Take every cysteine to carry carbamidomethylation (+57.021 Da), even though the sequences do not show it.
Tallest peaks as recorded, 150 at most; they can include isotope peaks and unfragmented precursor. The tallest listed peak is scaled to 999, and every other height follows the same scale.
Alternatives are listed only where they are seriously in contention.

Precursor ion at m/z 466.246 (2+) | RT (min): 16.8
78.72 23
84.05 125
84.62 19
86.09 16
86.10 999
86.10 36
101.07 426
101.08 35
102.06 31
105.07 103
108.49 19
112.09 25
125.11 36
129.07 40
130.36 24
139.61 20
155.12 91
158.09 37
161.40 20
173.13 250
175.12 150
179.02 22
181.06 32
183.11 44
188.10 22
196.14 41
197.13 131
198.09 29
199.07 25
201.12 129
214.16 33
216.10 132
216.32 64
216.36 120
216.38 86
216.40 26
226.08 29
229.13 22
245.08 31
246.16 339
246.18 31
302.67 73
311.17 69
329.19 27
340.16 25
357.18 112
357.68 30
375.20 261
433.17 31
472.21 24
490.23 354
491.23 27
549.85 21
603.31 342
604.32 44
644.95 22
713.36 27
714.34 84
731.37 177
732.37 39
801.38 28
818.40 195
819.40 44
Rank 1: LSQIDEAR
Probability correct: 0.99
Intensity explained: 76%
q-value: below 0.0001
Protein match: Lamin (EmuJ_000973400, A0A068YFE8)
Protein's organism: Echinococcus multilocularis
Identified fragments: 84.05 imm(E-H2O), 86.10 imm(L/I), 101.07 imm(Q), 102.06 imm(E), 112.09 imm(R-NH3), 158.09 y(1)-NH3, 173.13 a(2), 175.12 y(1), 183.11 b(2)-H2O, 188.10 int SQ-CO, 198.09 int SQ-H2O, 201.12 b(2), 216.10 int SQ, 229.13 y(2)-NH3, 245.08 int DE, 246.16 y(2), 311.17 b(3)-H2O, 329.19 b(3), 375.20 y(3), 472.21 y(4)-H2O, 490.23 y(4), 491.23 y(4) 13C, 603.31 y(5), 604.32 y(5) 13C, 713.36 y(6)-H2O, 714.34 y(6)-NH3, 731.37 y(6), 732.37 y(6) 13C, 801.38 y(7)-NH3, 818.40 y(7), 819.40 y(7) 13C

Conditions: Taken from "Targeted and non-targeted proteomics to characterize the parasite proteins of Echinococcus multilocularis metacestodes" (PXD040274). Origin (species): Echinococcus multilocularis. Sample conditions: material: metacestode vesicle tissue; method: nanoLC C18, Q Exactive, data-dependent label-free. Peptides were generated by digestion with trypsin. Fragmentation: HCD.